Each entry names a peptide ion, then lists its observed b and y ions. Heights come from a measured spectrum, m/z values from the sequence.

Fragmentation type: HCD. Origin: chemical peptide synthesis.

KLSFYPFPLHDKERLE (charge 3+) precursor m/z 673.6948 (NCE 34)
148.060(294) y1+
242.186(55) b2+
261.145(38) y2+
329.218(11) b3+
368.705(10) b6++
417.246(25) y3+
463.738(91) y7++
476.287(9) b4+
520.280(12) y8++
546.288(17) y4+
547.308(11) b9++
568.807(169) y9++
639.350(50) b5+
642.341(46) y10++
674.383(999) y5+
690.867(146) y11++
772.399(66) y12++
789.410(84) y6+
801.919(177) b13++
845.933(13) y13++
883.471(32) b7+
889.449(88) y14++
926.469(59) y7+
936.512(17) b15++
945.991(135) y15++
1136.606(81) y9+
1283.674(12) y10+
1380.727(21) y11+

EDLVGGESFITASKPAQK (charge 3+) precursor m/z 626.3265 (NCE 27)
147.113(26) y1+
245.077(177) b2+
275.171(5) y2+
346.208(5) y3+
358.161(171) b3+
365.216(4) y7++
415.740(7) y8++
443.261(90) y4+
457.229(20) b4+
472.282(16) y9++
545.816(20) y10++
571.356(16) y5+
589.332(57) y11++
653.854(28) y12++
658.388(47) y6+
682.364(118) y13++
710.875(999) y14++
729.425(55) y7+
760.409(281) y15++
787.347(4) b8+
816.951(73) y16++
830.473(153) y8+
874.465(14) y17++
943.557(69) y9+
1047.499(4) b10+
1090.625(17) y10+
1177.658(13) y11+

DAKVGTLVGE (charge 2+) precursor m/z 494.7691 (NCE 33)
148.060(464) y1+
187.071(326) b2+
205.082(999) y2+
286.656(6) b6++
304.150(105) y3+
315.166(74) b3+
343.198(4) b7++
392.732(5) b8++
414.235(160) b4+
417.234(9) y4+
471.256(44) b5+
572.304(112) b6+
575.304(6) y6+
674.372(9) y7+
685.388(391) b7+
784.456(101) b8+
802.467(78) y8+
841.478(19) b9+